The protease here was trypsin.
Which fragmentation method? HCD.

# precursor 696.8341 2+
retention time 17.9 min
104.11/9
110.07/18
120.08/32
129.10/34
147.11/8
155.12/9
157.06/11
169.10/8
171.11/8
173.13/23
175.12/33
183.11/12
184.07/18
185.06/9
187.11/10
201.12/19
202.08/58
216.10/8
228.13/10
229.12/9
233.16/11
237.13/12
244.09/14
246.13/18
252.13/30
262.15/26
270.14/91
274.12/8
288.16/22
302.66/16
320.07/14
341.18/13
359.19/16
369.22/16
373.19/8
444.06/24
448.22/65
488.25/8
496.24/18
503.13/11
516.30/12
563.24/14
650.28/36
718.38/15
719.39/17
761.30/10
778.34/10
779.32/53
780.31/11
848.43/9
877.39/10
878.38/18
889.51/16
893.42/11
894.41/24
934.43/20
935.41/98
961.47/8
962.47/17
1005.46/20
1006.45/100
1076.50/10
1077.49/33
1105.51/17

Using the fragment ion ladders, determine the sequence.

Neutral precursor mass: 1391.654 Da, from m/z 696.8341 at charge 2+.

Take water plus a proton (19.018) as the start and read the y series from the C-terminus:
y1 175.12: +156.10 = R
y2 262.15: +87.03 = S
y(n) 448.22: +186.07 = a mass that would fit W, or A + D, or E + G
y(n) 563.24: +115.02 = perhaps D
y(n) 650.28: +87.04 = S
y(n) 779.32: +129.04 = E
y(n) 878.38: +99.06 = V
y(n) 935.41: +57.03 = G
y(n) 1006.45: +71.04 = A
y(n) 1105.51: +99.06 = V
MH+ - last y ion: 287.15 = a mass that would fit M + R

Series: b; read from: N-terminus; start: a proton (1.007):
b2 187.11: +186.10 = a mass that would fit S + V
b3 288.16: +101.05 = T

Putting the steps together: <gap 186.10>TVAGVES<gap 115.02><gap 186.07>SR. This is not a full sequence.

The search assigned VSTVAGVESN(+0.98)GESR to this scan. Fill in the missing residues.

186.10: VS, 186.100 by calculation
115.02: N(+0.98), 115.027 by calculation
186.07: GE, 186.064 by calculation
The whole peptide comes to 1391.653 Da, against 1391.654 measured.

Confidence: confident, 99%
Identified fragments: 1006.45 -> y10; 935.41 -> y9; 270.14 -> b3-H2O; 448.22 -> y4; 779.32 -> y7; 650.28 -> y6; 175.12 -> y1; 262.15 -> y2; 173.13 -> TV-CO internal; 288.16 -> b3; 201.12 -> TV internal; 878.38 -> y8; 1105.51 -> y11; 359.19 -> STVA internal; 369.22 -> b4-H2O; 563.24 -> y5; 183.11 -> TV-H2O internal; 187.11 -> b2; 761.30 -> y7-H2O; 228.13 -> VAG internal; 229.12 -> VE internal; 169.10 -> b2-H2O; 373.19 -> y3-H2O; 171.11 -> VA internal